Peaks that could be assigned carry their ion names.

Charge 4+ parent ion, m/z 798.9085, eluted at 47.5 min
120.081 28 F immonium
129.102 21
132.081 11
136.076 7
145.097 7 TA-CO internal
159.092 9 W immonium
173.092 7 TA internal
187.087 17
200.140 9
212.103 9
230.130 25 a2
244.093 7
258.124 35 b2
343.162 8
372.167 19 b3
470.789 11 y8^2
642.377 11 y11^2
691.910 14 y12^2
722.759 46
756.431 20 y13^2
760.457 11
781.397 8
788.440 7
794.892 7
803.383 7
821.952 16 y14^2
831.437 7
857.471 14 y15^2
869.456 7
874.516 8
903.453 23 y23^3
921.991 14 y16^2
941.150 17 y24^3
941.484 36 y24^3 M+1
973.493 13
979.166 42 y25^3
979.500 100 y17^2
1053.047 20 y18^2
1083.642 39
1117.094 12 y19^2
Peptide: AWNLCDEKKFDEAMEVLTELRTAQVPR
Assignment confidence: 90%
Other candidates: nothing close
Calculated monoisotopic mass: 3191.5744 Da; Bonds covered: 13 of 26; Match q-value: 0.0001; Neutral mass: 3191.605 Da; Order not fixed by the main ion series: A1-W2, C5-K8, L17-E19, L20-R27

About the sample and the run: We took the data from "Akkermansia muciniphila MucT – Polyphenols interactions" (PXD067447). In terms of species, the sample is from Akkermansia muciniphila ATCC BAA-835. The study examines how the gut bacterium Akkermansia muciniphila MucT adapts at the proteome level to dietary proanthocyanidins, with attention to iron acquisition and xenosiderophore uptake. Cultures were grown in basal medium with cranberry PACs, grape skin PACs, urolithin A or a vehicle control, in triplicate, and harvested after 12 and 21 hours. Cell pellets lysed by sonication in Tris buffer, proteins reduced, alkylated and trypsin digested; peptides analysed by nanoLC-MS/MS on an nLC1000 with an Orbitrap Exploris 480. Sample details: strain: MucT (ATCC BAA-835); material: cells; medium: basal medium; treatment: vehicle control; time: 21 h. The peptides result from digestion with trypsin. Precursors were fragmented using HCD; instrument: Orbitrap Exploris 480.